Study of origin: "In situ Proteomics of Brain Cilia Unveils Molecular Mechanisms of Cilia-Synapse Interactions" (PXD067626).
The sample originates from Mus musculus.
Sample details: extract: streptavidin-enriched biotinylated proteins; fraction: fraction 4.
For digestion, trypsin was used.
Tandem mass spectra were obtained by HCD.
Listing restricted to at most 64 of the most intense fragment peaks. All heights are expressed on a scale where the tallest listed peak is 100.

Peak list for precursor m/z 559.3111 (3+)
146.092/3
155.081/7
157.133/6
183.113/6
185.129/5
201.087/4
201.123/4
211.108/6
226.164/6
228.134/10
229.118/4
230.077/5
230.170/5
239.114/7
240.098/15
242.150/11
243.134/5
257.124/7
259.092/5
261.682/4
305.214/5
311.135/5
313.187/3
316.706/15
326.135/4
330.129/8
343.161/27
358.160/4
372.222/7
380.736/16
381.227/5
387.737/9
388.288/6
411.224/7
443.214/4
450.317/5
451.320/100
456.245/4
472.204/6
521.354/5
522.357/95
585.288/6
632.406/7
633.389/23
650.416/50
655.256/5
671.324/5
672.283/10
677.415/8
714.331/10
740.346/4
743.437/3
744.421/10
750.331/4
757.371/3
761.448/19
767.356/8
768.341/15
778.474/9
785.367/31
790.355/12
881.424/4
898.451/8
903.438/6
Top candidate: LNDLEEALQQAK(tmtpro) [very high]
Modifications: a TMTpro tag on K12 | Formula: C66[13C]7H123N17[15N]2O25 | Cleavages seen: 10 of 11 | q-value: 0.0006 | Source protein: Keratin, type II cytoskeletal 2 epidermal (KRT2, P35908) | Organism: Homo sapiens | Observed mass: 1674.911 Da
Identified fragments:
451.320  y1
226.164  y1++
522.357  y2
261.682  y2++
650.416  y3
778.474  y4
228.134  b2
343.161  b3
456.245  b4
585.288  b5
714.331  b6
785.367  b7
898.451  b8
632.406  y3-H2O
633.389  y3-NH3
761.448  y4-NH3
381.227  y4-NH3++
211.108  b2-NH3
326.135  b3-NH3
767.356  b7-H2O
768.341  b7-NH3
881.424  b8-NH3
757.371  a7
157.133  int AL-CO
185.129  int AL
201.087  int EA
201.123  int DL-CO
229.118  int DL
230.077  int ND
242.150  int LQ
243.134  int LE
257.124  int QQ
259.092  int EE
313.187  int ALQ
330.129  int EEA
358.160  int DLE
443.214  int LEEA
472.204  int NDLE
305.214  whole tag